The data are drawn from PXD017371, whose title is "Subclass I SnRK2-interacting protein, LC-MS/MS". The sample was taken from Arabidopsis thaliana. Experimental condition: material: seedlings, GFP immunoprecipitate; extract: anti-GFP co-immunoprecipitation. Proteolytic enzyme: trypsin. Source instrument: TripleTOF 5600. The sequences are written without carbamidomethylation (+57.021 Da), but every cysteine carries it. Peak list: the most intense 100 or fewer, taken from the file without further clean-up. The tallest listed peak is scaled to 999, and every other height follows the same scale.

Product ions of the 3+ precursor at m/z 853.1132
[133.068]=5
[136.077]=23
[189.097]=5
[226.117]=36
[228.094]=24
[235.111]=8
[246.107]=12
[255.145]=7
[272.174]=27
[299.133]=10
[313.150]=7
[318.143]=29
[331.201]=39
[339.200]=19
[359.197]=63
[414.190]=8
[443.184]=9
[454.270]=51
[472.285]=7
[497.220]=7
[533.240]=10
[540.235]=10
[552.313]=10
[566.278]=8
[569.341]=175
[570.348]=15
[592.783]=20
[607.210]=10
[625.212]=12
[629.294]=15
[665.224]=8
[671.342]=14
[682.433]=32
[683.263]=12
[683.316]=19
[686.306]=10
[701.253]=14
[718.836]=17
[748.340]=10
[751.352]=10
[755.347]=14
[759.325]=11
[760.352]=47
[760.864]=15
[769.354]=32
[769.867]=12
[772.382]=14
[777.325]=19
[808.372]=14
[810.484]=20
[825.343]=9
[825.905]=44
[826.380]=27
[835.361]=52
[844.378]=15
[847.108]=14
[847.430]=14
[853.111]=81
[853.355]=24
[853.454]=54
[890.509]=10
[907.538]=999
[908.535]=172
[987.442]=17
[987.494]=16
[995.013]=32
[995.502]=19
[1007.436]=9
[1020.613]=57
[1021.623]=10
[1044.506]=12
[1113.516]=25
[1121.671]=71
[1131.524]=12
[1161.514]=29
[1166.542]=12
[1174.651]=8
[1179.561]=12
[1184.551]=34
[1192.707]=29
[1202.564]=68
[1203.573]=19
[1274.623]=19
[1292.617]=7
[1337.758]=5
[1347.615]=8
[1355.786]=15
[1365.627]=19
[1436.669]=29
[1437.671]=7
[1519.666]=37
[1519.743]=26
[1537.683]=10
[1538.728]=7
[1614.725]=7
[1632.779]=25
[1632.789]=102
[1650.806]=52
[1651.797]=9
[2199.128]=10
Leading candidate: TSGLPSQTSGAGSAYATLPQLPLSPR
How sure: very high, 99%
Modifications: none
Chemical formula: C111H181N31O38
Monoisotopic mass: 2556.3184 Da
Precursor mass error: -0.2 ppm
Intensity explained: 73%
Backbone bonds with an ion: 18 of 25
Observed mass: 2556.318 Da
Peak labels:
ion	m/z
y_2	272.174
y_4	472.285
y_5	569.341
y_6	682.433
y_7	810.484
y_8	907.538
y_8(2+)	454.270
y_9	1020.613
y_10	1121.671
y_11	1192.707
y_12	1355.786
b_3	246.107
b_4	359.197
b_7	671.342
b_8	772.382
b_11	987.494
b_12	1044.506
b_13	1131.524
b_14	1202.564
b_15	1365.627
b_16	1436.669
b_17	1537.683
b_18	1650.806
b_23	2199.128
y_2-NH3	255.145
y_5-NH3	552.313
y_8-NH3	890.509
y_12-H2O	1337.758
b_3-H2O	228.094
b_8-NH3	755.347
b_13-H2O	1113.516
b_14-H2O	1184.551
b_15-H2O	1347.615
b_18-H2O	1632.789
a_4	331.201
prec-H2O(3+)	847.108
prec-NH3(3+)	847.430
prec(3+)	853.111
int. PQ	226.117
int. PSQ	313.150
imm. Y	136.077
y_5 13C	570.348
y_8 13C	908.535
y_9 13C	1021.623
b_14 13C	1203.573
b_16 13C	1437.671
b_18 13C	1651.797